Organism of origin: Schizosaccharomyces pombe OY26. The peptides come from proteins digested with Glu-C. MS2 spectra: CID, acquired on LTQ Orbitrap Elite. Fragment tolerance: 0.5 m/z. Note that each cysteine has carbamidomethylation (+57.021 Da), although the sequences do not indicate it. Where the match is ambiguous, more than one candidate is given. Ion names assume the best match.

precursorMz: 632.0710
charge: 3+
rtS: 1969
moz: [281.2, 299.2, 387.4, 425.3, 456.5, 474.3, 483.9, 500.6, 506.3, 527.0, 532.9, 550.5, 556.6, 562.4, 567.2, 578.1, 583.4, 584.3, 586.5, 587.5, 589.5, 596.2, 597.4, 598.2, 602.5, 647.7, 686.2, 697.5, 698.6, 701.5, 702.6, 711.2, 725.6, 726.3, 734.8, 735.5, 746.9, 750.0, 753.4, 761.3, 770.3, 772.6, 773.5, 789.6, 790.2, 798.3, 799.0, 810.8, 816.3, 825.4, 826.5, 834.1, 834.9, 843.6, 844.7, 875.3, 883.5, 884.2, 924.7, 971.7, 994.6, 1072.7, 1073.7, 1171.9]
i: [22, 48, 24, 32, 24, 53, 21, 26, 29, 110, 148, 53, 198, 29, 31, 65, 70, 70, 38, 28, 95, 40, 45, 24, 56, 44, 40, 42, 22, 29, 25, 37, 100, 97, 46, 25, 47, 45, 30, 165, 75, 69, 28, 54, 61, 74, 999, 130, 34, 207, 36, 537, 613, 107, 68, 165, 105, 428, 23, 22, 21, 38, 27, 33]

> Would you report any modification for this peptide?
No reportable modification.

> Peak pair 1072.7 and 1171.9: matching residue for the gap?
The match is valine (V): gap 99.2, residue mass 99.1.

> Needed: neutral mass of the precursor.
1893.191 Da [(m/z − 1.00728) × 3].

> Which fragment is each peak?
799.0 y17 2+; 834.1 y18 2+; 556.6 y18 3+; 532.9 y17 3+; 810.8 b18 2+; 843.6 y9; 883.5 y19 2+; 772.6 y8; 844.7 y9 iso1; 602.5 y6; 474.3 y5; 299.2 b3; 750.0 y16 2+; 597.4 b13 2+; 686.2 y14 2+; 1072.7 y11; 586.5 y12 2+; 711.2 b15 2+; 1171.9 y12; 701.5 y7; 506.3 b6-H2O; 773.5 y8 iso1; 1073.7 y11 iso1; 971.7 y10

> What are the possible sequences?
KVAPGAAKVTKAAVKAGAKK
Confidence: 0.99

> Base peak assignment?
The peak at m/z 799.0 belongs to y17 2+, i.e. the last 17 residues (PGAAKVTKAAVKAGAKK), charge 2+.

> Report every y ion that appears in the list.
y5, y6, y7, y8, y9, y10, y11, y12, y14, y16, y17, y18 and y19.

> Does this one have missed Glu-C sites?
The peptide contains none.

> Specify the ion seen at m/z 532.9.
Identity of m/z 532.9: y17 3+ - the last 17 residues (PGAAKVTKAAVKAGAKK), charge 3+.